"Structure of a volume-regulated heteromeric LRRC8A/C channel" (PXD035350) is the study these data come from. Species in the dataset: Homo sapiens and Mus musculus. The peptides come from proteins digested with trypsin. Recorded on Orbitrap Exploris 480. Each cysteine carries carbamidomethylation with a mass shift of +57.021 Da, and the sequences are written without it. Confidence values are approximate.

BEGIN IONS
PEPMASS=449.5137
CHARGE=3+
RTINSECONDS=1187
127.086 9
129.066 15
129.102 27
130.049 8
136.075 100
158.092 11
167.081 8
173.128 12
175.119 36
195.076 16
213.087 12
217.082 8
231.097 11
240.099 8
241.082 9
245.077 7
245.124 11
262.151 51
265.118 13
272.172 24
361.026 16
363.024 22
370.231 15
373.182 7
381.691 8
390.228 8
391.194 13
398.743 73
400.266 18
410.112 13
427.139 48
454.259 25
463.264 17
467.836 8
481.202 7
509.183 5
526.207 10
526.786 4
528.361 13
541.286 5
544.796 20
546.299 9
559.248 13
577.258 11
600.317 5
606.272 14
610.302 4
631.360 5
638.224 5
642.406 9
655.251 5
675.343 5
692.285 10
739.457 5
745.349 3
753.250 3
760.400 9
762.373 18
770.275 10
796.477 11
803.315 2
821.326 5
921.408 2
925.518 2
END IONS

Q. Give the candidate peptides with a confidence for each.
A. CEHVEDEGESR
Posterior probability: 99%
Competing matches: none

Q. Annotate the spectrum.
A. 262.151 y2 | 427.139 b3 | 175.119 y1 | 559.248 y5-H2O | 391.194 y3 | 158.092 y1-NH3 | 577.258 y5 | 245.124 y2-NH3 | 526.207 b4 | 692.285 y6 | 770.275 b6 | 481.202 internal-HVED | 373.182 y3-H2O | 655.251 b5 | 821.326 y7 | 803.315 y7-H2O

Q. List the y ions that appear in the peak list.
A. y1, y2, y3, y5, y6 and y7.